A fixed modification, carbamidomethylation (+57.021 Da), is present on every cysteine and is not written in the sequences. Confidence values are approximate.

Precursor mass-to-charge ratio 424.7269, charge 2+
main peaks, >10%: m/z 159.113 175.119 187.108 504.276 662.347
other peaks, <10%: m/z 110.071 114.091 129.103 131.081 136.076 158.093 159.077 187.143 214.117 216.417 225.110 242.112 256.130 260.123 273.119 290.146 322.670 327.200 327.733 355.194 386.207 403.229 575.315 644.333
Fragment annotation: [(175.119, "y1 +R"), (290.146, "y2 +D"), (403.229, "y3 +I"), (504.276, "y4 +T"), (575.315, "y5 +A"), (662.347, "y6 +S"), (187.108, "b2 +SV"), (158.093, "y1-17"), (273.119, "y2-17"), (386.207, "y3-17"), (644.333, "y6-18"), (322.670, "y6-18^2"), (256.130, "b3-18"), (159.113, "a2"), (131.081, "internal-SA-28"), (159.077, "internal-SA"), (242.112, "internal-SAT-18"), (260.123, "internal-SAT")]
Likeliest peptide: SVSATIDR
Estimated confidence: 0.99
Modified residues: none
Calculated monoisotopic mass: 847.4399 Da
Precursor error: -0.8 ppm
Intensity explained: 89%
Source protein: Apolipoprotein B-100 (apoba, A0A1S3SQ44)
Residues: 4159-4166
Species: Salmo salar
Order not shown by the fragments: S1-V2

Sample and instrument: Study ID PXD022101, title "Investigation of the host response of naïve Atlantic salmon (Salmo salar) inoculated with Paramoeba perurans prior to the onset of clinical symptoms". The sample under study is from Salmo salar. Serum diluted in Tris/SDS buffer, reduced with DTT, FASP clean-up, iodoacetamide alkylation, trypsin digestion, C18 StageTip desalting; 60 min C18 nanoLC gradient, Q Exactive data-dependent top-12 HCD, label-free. Sample details: material: blood serum. The sample was digested using trypsin. Instrument and fragmentation method: Q Exactive, HCD.